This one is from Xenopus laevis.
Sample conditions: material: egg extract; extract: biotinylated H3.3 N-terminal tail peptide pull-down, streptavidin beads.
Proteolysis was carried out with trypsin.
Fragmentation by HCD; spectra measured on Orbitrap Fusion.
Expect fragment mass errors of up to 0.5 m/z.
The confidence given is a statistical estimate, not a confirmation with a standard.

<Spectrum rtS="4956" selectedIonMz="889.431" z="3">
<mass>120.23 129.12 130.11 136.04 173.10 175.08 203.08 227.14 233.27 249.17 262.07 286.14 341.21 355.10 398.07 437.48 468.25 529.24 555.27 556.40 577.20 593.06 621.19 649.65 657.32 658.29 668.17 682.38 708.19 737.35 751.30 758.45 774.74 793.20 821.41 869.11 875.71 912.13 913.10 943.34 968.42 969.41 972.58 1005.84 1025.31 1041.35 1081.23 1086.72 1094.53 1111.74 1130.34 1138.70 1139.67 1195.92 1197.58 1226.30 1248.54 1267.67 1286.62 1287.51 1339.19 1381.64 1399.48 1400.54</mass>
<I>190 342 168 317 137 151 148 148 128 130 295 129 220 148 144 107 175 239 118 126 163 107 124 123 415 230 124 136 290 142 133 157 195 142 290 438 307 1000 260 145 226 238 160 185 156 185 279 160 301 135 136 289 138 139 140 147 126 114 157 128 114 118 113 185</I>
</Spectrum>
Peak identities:
* 120.23 = F immonium
* 175.08 = y1
* 262.07 = y2
* 286.14 = b2
* 577.20 = b11(2+)
* 621.19 = y5
* 682.38 = b6
* 708.19 = y6
* 821.41 = y7
* 968.42 = y8
* 1081.23 = b20(2+) or y9
* 1138.70 = y10
* 1139.67 = y10 isotope
* 1248.54 = b12-H2O
* 1381.64 = b13
* 1400.54 = y12
Candidate: ERVPEAQSGQALDFGLFLSDEDSR
Confidence: 99%
Formula: C114H176N32O42 | Backbone bonds with an ion: 12 of 23 | Neutral mass: 2665.271 Da